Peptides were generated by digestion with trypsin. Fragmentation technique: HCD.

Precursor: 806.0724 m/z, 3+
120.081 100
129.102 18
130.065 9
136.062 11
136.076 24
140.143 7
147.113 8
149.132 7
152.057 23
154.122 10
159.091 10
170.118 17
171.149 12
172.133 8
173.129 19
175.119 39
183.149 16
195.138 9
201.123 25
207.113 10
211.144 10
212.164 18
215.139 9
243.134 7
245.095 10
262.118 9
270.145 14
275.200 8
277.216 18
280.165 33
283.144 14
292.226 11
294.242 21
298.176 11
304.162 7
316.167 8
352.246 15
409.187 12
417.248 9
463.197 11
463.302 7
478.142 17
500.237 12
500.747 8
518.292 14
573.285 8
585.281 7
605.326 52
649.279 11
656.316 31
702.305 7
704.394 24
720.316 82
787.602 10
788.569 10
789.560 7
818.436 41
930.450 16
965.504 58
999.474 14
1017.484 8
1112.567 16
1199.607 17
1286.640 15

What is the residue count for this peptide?
Its length is 21 residues.

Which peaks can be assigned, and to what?
F immonium 120.08, b6 720.32, y8 965.50, y5 605.33, y7 818.44, y1 175.12, PIS-H2O internal 280.17, b6-CH4SO 656.32, IS internal 201.12, y6 704.39, IS-CO internal 173.13, y10 1199.61, PI-CO internal 183.15, y9 1112.57, b8 930.45, y11 1286.64, y4 518.29, b9-H2O 999.47, FFN internal 409.19, b4 463.20, b5 649.28, PIS internal 298.18, W immonium 159.09, PI internal 211.14, b2 245.10, TL internal 215.14, y3 417.25, FN internal 262.12, b9 1017.48, PFAWA internal 573.29, PFA internal 316.17, y2 304.16, b5-CH4SO 585.28, b6-H2O 702.31, LE internal 243.13

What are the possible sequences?
M[Oxidation]PFAWAPISLSSFFNVSTLER - 0.99

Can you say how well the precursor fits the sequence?
The calculated value is m/z 806.0717, and the resulting error is +0.9 ppm.

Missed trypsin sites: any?
No, none.